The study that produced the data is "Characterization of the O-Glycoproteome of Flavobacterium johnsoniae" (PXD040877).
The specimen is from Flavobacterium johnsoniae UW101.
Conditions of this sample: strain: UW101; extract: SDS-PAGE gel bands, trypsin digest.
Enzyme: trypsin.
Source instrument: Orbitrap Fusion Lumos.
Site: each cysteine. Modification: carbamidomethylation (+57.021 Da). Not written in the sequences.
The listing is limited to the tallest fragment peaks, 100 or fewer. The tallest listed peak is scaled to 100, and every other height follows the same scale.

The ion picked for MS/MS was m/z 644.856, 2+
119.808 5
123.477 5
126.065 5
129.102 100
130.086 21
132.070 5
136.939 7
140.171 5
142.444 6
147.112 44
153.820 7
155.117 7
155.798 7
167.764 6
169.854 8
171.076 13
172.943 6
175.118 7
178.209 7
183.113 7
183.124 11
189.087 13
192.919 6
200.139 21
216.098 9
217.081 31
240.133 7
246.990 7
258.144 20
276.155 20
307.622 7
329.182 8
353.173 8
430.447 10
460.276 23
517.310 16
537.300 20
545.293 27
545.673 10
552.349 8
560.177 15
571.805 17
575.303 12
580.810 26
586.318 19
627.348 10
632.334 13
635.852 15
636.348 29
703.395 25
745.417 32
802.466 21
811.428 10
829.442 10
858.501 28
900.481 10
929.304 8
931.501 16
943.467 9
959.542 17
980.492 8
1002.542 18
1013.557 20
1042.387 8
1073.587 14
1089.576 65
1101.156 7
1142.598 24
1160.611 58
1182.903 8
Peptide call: KASAEVKDALEK, probability 99%
Mods: none; Molecular formula: C55H97N15O20; Calculated mass: 1287.7034 Da; From protein: Carboxyl-terminal processing peptidase-3 (Fjoh_0972, A5FLB4); Organism: Flavobacterium johnsoniae; Order not fixed by the main ion series: none
Peak annotations:
y1: 147.11
y2: 276.16
y4: 460.28
y5: 575.30
y6: 703.40
y7: 802.47
y8: 931.50
y9: 1002.54
y10: 1089.58
y10(2+): 545.29
y11: 1160.61
y11(2+): 580.81
b2: 200.14
b6: 586.32
b8: 829.44
b9: 900.48
b10: 1013.56
b11: 1142.60
b11(2+): 571.81
y1-H2O: 129.10
y1-NH3: 130.09
y2-H2O: 258.14
b2-NH3: 183.11
b8-H2O: 811.43
parent-H2O(2+): 635.85
parent-NH3(2+): 636.35
Probably mixed in: SENTLLDKNQK/2 at m/z 645.34, with b2 217.08, y4 517.31, y5 632.33, y6 745.42, y7 858.50, y9 1073.59